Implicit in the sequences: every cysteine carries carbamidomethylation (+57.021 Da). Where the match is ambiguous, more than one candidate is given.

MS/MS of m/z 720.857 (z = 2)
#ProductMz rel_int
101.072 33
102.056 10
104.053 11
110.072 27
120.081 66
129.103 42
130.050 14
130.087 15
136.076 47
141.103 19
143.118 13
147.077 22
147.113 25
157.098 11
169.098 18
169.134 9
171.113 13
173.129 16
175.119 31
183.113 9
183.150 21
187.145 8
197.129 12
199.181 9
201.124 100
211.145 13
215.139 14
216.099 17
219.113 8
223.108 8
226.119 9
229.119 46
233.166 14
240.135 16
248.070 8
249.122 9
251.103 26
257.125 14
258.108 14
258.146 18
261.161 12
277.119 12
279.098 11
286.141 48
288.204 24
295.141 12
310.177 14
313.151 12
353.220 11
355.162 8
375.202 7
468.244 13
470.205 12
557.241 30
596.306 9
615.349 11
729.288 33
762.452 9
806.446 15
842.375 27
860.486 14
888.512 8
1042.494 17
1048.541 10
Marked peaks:
y1-H2O 129.10
y1-NH3 130.09
imm(Y) 136.08
y1 147.11
a2 201.12
b2 229.12
a3 258.15
b3 286.14
y2 310.18
b5-H2O 468.24
y3 470.21
y4 557.24
y6 729.29
y7 842.38
y9 1042.49
Proposed peptides:
* DIGLSLIGDSCYK [99%]
Mods: only the fixed ones; Calculated monoisotopic mass: 1439.6966 Da; Explained intensity: 40%; Backbone bonds with an ion: 9 of 12; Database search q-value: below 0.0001; Source protein: Mannose-P-dolichol utilization defect 1 protein homolog (NCU08363, Q7SGQ2); Taxon: Neurospora crassa; Order not shown by the fragments: D1-I2, S5-L6, G8-D9

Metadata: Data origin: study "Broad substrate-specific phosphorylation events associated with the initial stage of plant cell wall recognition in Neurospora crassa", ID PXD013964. The sample originates from Neurospora crassa. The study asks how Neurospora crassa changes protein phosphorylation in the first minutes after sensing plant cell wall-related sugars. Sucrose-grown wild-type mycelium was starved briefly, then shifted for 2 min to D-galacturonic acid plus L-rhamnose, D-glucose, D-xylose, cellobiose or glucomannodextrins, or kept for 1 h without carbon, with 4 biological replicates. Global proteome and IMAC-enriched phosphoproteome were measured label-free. Sample details: strain: FGSC 2489; genotype: wild type; medium: Vogel's salts, pre-grown on 2% sucrose; treatment: cellobiose; dose: 0.5%; time: 2 minute. enzyme=trypsin. What were the spectra measured on? Q Exactive.